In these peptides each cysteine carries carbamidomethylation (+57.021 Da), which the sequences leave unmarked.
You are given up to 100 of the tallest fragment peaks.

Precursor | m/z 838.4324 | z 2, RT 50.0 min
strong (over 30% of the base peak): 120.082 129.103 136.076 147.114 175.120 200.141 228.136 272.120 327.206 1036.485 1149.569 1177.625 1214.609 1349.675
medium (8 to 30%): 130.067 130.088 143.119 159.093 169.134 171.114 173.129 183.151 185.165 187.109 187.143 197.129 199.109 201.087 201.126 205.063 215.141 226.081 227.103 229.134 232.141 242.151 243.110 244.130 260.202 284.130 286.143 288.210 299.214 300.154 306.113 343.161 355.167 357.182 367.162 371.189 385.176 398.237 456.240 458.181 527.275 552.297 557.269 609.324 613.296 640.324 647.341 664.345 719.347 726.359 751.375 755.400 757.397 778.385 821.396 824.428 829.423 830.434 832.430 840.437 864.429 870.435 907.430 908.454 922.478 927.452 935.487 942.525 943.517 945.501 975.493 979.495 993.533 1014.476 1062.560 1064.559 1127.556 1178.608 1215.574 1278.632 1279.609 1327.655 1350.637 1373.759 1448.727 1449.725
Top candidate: K(+27.99)AVAEIEEMCNILK
Estimated confidence: 0.90
Modified residues: formylation on K1
Molecular formula: C71H122N18O24S2
Monoisotopic mass: 1674.8321 Da
Precursor error: +10.8 ppm
Bonds covered: 9 of 13
From protein: Glycine amidinotransferase, mitochondrial (GATM, P50440)
Residues: 122-135
Protein's organism: Homo sapiens
Order taken from the database: K1-A2, M9-I12
Peak assignments: a1+ 129.103 | y1-NH3+ 130.088 | y1+ 147.114 | a2+ 200.141 | b2+ 228.136 | int(AVA) 242.151 | y2+ 260.202 | a3+ 299.214 | int(VAE) 300.154 | b3+ 327.206 | b4+ 398.237 | b5+ 527.275 | y13-H2O++ 751.375 | y6+ 778.385 | prec-H2O++ 829.423 | y7+ 907.430 | y8+ 1036.485 | y9+ 1149.569 | y10+ 1278.632 | y11+ 1349.675 | y12+ 1448.727 | y12+ isotope 1449.725

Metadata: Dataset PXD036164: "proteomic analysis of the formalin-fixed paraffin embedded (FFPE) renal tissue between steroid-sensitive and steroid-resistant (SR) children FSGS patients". Sampled organism(s): Homo sapiens. Experimental condition: material: kidney biopsy, formalin-fixed paraffin-embedded; clinical group: focal segmental glomerulosclerosis (children). The proteins were cleaved with trypsin. Acquired on Q Exactive HF with HCD.